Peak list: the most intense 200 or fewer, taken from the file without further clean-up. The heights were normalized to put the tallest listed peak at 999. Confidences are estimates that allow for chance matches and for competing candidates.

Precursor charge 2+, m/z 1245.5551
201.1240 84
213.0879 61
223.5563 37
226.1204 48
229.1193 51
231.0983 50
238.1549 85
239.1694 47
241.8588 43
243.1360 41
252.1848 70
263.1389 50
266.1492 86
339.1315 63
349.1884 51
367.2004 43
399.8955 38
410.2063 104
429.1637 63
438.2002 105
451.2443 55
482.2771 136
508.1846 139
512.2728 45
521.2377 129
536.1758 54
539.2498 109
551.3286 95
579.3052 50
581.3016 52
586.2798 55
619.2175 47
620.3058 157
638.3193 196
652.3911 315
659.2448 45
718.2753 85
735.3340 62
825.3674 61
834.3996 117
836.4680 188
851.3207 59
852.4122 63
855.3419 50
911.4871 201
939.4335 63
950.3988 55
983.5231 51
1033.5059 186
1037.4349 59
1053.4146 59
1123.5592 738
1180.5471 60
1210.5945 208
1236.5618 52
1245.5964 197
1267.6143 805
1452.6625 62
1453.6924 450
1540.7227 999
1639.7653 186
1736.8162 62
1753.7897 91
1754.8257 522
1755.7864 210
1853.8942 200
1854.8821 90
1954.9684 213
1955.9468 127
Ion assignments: 1540.7227 is y14, 1267.6143 is y12, 1123.5592 is y10, 1754.8257 is y16, 1453.6924 is y13, 652.3911 is y6, 1954.9684 is y18, 1210.5945 is y11, 911.4871 is y8, 1853.8942 is y17, 638.3193 is b7-H3PO4, 1639.7653 is y15, 508.1846 is a5, 482.2771 is y4, 539.2498 is b6-H3PO4, 438.2002 is b5-H3PO4, 1854.8821 is y17 13C, 718.2753 is b7-H2O, 201.1240 is int VT, 252.1848 is y2, 852.4122 is b9-H3PO4, 339.1315 is b4-H3PO4, 939.4335 is b10-H3PO4, 1736.8162 is y16-H2O, 213.0879 is int PD, 1037.4349 is b10, 851.3207 is b8, 950.3988 is b9, 536.1758 is b5, 1236.5618 is parent-H2O 2+, 231.0983 is int TE, 619.2175 is b6-H2O, 512.2728 is int PVTVD
Call: GDS(ph)PVTVDVSWGSPDC(cam)VGLTETK(+4) (near certain, 99%)
Molecular formula: C102H157[2H]4N26O42PS | Backbone bonds with an ion: 13 of 22 | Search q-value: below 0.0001 | Protein match: Stromal interaction molecule 2 (STIM2, Q9P246) | Protein positions: 638-660 | Species: Homo sapiens | Precursor neutral mass: 2489.096 Da

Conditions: Sample source (organism): Homo sapiens. The study asks why CD22BBz CAR T-cells respond poorly to antigen-low leukemia, using SILAC phosphoproteomics. CD22BBz CAR Jurkat cells were co-incubated for 15 minutes with NALM6 cells expressing wild-type or low CD22. Heavy and light CAR-Jurkat cells were mixed per replicate, with label-flip in two of four replicates. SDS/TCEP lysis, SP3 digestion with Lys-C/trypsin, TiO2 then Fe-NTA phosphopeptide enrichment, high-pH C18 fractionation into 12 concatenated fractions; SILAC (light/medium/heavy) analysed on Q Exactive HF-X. enzyme=trypsin. Instrument of acquisition: Q Exactive HF-X. Charge deconvolution was applied to those fragments whose charge was readable.